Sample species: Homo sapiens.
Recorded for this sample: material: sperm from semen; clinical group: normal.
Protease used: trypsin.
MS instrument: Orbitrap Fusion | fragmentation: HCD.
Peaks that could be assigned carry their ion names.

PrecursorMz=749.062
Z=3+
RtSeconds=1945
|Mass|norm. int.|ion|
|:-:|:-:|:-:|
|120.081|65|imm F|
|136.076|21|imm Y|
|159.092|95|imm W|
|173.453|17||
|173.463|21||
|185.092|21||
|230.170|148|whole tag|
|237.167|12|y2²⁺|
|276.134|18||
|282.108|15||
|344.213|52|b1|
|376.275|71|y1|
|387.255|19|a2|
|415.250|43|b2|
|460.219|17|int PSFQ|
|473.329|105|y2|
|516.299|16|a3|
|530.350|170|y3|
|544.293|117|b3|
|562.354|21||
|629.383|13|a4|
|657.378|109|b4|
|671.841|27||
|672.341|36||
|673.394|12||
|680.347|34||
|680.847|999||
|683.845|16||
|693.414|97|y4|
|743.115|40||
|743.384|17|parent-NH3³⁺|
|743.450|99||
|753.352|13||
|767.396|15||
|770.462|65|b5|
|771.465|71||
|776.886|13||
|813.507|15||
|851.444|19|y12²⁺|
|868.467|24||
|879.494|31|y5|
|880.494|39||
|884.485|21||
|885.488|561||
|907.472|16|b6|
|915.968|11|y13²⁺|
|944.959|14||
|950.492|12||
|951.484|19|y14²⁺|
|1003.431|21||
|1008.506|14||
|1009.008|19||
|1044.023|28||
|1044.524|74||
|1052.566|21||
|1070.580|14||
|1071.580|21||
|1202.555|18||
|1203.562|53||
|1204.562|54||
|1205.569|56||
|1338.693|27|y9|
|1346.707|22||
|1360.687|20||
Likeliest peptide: [+229.1629]-NAELIDPSFQWYGPK[+229.1629] plus a sodium ion in place of a proton (+21.982 Da), site not determined [90%]
Protein: Zona pellucida-binding protein 1 (ZPBP, Q9BS86) | Residues: 92-106 | Taxon: Homo sapiens